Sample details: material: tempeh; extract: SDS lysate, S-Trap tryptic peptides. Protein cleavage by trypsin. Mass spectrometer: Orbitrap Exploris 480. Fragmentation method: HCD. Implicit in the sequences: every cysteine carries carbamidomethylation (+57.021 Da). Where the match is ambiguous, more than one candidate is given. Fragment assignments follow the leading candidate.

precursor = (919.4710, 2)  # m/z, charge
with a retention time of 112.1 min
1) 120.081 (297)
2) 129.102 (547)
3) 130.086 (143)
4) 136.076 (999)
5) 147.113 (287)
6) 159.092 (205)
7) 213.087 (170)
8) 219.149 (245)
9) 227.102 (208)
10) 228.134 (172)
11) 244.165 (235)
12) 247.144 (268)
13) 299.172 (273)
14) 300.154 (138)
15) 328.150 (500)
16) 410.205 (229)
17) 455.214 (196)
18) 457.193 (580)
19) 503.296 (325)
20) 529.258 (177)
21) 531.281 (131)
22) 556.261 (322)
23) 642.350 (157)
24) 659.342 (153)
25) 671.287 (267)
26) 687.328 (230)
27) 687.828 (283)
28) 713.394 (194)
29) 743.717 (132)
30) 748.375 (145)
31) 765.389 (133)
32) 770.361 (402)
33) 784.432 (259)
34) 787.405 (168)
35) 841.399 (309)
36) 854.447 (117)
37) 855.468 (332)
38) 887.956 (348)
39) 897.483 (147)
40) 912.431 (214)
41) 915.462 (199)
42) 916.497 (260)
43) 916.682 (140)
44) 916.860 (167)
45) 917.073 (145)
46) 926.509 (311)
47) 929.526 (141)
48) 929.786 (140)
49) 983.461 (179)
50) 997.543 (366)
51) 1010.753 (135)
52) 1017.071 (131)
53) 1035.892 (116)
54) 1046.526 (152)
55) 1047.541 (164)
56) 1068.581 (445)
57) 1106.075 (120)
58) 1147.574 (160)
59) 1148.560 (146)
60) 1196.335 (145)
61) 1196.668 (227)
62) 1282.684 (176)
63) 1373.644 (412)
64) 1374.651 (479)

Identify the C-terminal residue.
Lysine, symbol K.

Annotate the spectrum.
147.11: y1
244.17: y2
713.39: y8
784.43: y9
855.47: y10
926.51: y11
997.54: y12
1068.58: y13
1282.68: y15
328.15: b3
457.19: b4
556.26: b5
671.29: b6
770.36: b7
841.40: b8
912.43: b9
983.46: b10
129.10: y1-H2O
130.09: y1-NH3
300.15: a3

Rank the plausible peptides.
[Acetyl]-ADVEVDVAAAAAAAAAGQPK (99%)
Likely interfering peptide: VFYLAGNPDIEYPETMQQQQQQK (3+), giving b2 247.14, b3 410.21, b7 765.39, y6 787.41, y7 915.46, y11 1373.64